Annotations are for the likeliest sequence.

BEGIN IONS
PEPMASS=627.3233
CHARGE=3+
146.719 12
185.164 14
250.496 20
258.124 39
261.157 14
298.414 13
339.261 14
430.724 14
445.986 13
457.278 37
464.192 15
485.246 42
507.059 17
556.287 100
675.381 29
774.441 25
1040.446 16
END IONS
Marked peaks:
* 261.157 = y2 +NK
* 457.278 = y4 +PV
* 675.381 = y6 +FA
* 774.441 = y7 +V
Potential peptides:
* TSNFQAETVQVFAPVNK (confidence 90%)
Calculated monoisotopic mass: 1878.9476 Da
Precursor error: +0.3 ppm
Matched intensity: 24%
Bonds covered: 4 of 16
Protein match: Hypothetical lipoprotein (Fjoh_4268, A5FBZ6)
Position in protein: 116-132
Precursor neutral mass: 1878.948 Da
Residues whose order the peaks leave open: T1-Q10, F12-A13, P14-V15, N16-K17

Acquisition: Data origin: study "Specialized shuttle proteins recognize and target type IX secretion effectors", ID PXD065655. The material is from Flavobacterium johnsoniae. The sample was digested using trypsin. MS used: Q Exactive Plus. Note that fragments of known charge are reported as if singly charged.